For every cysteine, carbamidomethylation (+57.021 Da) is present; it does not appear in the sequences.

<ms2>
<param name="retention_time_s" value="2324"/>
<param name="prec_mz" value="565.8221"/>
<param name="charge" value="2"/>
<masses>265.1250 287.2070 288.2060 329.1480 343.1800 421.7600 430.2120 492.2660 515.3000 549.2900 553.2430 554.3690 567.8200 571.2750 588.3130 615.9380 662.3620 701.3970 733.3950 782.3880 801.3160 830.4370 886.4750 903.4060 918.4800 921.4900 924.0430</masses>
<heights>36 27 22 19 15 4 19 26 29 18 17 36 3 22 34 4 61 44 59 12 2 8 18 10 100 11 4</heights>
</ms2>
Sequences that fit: {"LVGQALTCLR": 0.99}
Modifications: only the fixed ones | Calculated mass: 1129.6278 Da | Precursor mass error: +1.7 ppm | Share of listed intensity explained: 39% | Backbone bonds with an ion: 5 of 9 | Protein: Uncharacterized protein (CHLRE_09g387134v5, A8J116) | Protein positions: 102-111 | Species: Chlamydomonas reinhardtii | Precursor neutral mass: 1129.630 Da
Ion assignments:
ion	m/z
y8	918.48
y5	662.36
y6	733.40
y2	288.21
y4	549.29

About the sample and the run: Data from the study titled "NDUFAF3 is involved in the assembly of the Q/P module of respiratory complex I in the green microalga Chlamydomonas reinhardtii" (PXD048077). The origin of the sample is Chlamydomonas reinhardtii. The study asks how mitochondrial complex I, including the ferredoxin bridge and carbonic anhydrase domain, is assembled in Chlamydomonas reinhardtii, focusing on the assembly factor NDUFAF3. Mitochondria from a strain with C-terminally 3xFLAG-tagged NDUFAF3 were used for anti-FLAG immunoprecipitations, compared with wild-type mitochondria. Protein G immunoprecipitations with or without TYKY antibodies were also run, and interacting proteins were identified by mass spectrometry. Digestion enzyme: trypsin. The measurements were made on Q Exactive.